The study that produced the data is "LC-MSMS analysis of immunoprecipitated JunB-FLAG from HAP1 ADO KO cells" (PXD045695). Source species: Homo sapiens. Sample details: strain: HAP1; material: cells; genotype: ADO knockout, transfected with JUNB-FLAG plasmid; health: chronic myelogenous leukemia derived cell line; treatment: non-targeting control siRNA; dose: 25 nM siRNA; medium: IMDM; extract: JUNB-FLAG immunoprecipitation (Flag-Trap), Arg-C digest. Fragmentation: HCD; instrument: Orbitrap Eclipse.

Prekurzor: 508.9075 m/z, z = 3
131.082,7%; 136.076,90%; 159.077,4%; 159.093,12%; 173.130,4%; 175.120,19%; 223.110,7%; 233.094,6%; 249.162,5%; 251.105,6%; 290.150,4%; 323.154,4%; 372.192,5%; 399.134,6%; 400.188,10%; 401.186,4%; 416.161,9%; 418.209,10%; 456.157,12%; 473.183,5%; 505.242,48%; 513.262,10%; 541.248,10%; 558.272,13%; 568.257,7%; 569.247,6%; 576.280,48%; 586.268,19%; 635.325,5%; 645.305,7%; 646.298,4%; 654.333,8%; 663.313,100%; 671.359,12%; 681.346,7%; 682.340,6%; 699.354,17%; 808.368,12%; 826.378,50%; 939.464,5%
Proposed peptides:
* WGGDGLLYSASQDR (prob. 0.99)
Theoretical neutral mass: 1523.7005 Da; Precursor error: +0.1 ppm; Bonds covered: 10 of 13; Species: Homo sapiens; Order not shown by the fragments: W1-D4
Identified fragments:
131.082,7% "int(SA-CO)"; 136.076,90% "Imm-Y"; 159.077,4% "int(SA)"; 159.093,12% "Imm-W"; 173.130,4% "none"; 175.120,19% "y1"; 223.110,7% "int(YS-CO)"; 233.094,6% "int(YS-H2O)"; 249.162,5% "none"; 251.105,6% "int(YS)"; 290.150,4% "y2"; 323.154,4% "y6-H2O²⁺"; 372.192,5% "none"; 399.134,6% "none"; 400.188,10% "none"; 401.186,4% "y3-NH3"; 416.161,9% "b4"; 418.209,10% "y3"; 456.157,12% "none"; 473.183,5% "b5"; 505.242,48% "y4"; 513.262,10% "none"; 541.248,10% "none"; 558.272,13% "y5-H2O"; 568.257,7% "b6-H2O"; 569.247,6% "none"; 576.280,48% "y5"; 586.268,19% "b6"; 635.325,5% "none"; 645.305,7% "y6-H2O"; 646.298,4% "none"; 654.333,8% "none"; 663.313,100% "y6"; 671.359,12% "a7"; 681.346,7% "b7-H2O"; 682.340,6% "none"; 699.354,17% "b7"; 808.368,12% "y7-H2O"; 826.378,50% "y7"; 939.464,5% "y8"